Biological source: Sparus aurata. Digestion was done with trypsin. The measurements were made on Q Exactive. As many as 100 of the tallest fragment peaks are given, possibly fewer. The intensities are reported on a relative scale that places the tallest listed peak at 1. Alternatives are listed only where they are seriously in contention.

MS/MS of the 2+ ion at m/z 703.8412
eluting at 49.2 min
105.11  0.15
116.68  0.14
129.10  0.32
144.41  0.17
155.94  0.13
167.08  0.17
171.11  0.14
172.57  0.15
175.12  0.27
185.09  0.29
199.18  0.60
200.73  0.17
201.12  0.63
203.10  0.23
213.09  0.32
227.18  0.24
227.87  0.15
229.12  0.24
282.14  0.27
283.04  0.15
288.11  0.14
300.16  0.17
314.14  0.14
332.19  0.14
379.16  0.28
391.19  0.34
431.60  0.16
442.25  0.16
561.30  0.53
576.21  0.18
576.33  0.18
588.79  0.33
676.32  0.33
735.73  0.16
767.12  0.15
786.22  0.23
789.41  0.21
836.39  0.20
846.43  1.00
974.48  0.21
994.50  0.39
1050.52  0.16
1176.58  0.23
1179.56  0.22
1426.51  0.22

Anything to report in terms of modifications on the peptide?
No modifications to list.

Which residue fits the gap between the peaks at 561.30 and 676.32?
The peaks are 115.02 apart, matching aspartate (D) with residue mass 115.03.

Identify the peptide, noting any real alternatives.
ETTTQGLDGLSER
How sure: high

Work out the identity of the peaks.
175.12 -> y1; 203.10 -> a2; 213.09 -> b2-H2O; 314.14 -> b3-H2O; 391.19 -> y3; 561.30 -> y5; 588.79 -> y11 2+; 676.32 -> y6; 789.41 -> y7; 846.43 -> y8; 974.48 -> y9; 1176.58 -> y11